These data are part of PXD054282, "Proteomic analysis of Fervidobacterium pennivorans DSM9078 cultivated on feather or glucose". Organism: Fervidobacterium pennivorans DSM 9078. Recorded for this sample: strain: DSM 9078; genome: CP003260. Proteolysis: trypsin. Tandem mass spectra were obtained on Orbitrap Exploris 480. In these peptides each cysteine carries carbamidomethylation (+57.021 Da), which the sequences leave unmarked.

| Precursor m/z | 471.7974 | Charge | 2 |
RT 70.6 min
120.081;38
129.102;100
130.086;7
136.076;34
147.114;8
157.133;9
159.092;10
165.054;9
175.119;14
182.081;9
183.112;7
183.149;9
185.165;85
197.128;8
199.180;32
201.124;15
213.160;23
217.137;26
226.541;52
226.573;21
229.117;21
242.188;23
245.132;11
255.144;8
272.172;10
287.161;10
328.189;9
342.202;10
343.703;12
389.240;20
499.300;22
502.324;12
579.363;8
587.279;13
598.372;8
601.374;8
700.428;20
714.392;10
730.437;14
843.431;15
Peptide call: DLLVLLEK
Match probability: 0.90
Mods: none | Precursor mass error: +0.5 ppm | Share of listed intensity explained: 25% | Bond coverage: 5 of 7 | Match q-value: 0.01 | Taxon: Fervidobacterium pennivorans | Residues whose order the peaks leave open: D1-L2, L6-E7
Fragment assignments:
147.114 → y1
389.240 → y3
502.324 → y4
229.117 → b2
342.202 → b3
129.102 → y1-H2O
130.086 → y1-NH3
201.124 → a2